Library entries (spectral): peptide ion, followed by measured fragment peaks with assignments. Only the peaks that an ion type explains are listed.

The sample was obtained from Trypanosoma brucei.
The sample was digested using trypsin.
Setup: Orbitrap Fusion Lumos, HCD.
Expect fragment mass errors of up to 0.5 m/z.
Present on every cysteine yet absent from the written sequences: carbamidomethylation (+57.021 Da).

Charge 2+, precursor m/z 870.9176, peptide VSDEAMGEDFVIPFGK
peak_mz: 159.11 intensity: 56 assignment: a(2)
peak_mz: 204.21 intensity: 158 assignment: y(2)
peak_mz: 284.18 intensity: 52 assignment: b(3)-H2O
peak_mz: 302.20 intensity: 114 assignment: b(3)
peak_mz: 351.26 intensity: 104 assignment: y(3)
peak_mz: 403.24 intensity: 155 assignment: a(4)
peak_mz: 413.29 intensity: 93 assignment: b(4)-H2O
peak_mz: 430.28 intensity: 64 assignment: y(4)-H2O
peak_mz: 448.31 intensity: 999 assignment: y(4)
peak_mz: 449.27 intensity: 200 assignment: y(4) M+1
peak_mz: 502.29 intensity: 66 assignment: b(5)
peak_mz: 561.36 intensity: 137 assignment: y(5)
peak_mz: 633.38 intensity: 50 assignment: b(6)
peak_mz: 1108.62 intensity: 131 assignment: y(10)
peak_mz: 1109.62 intensity: 59 assignment: y(10) M+1
peak_mz: 1239.67 intensity: 80 assignment: y(11)
Posterior probability: 99%